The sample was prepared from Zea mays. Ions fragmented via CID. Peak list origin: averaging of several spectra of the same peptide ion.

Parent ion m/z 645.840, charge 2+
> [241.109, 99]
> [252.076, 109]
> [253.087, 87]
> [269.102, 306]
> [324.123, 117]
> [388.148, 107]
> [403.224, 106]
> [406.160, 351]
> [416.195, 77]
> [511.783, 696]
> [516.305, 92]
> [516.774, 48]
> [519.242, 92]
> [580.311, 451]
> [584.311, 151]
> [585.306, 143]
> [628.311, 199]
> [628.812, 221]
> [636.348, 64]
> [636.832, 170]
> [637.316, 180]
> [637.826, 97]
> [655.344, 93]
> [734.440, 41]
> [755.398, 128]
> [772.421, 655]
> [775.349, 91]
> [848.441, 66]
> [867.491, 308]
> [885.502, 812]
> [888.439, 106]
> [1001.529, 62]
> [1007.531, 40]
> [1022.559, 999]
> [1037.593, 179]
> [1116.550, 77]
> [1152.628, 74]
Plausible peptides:
  MHHLQQLLDR (secure, 99%)
Modified residues: none | Chemical formula: C55H91N19O15S | Monoisotopic mass: 1289.6663 Da | Intensity explained: 78%
Marked peaks:
a2	241.11
b2	269.10
b3-H2O	388.15
y3	403.22
b3	406.16
y8++	511.78
y4	516.31
b4	519.24
y9++	580.31
p-H2O++	636.83
p-NH3++	637.32
p-NH3++ M+1	637.83
y6-NH3	755.40
y6	772.42
b6	775.35
y7-H2O	867.49
y7	885.50
b7	888.44
b8	1001.53
y8	1022.56
b9	1116.55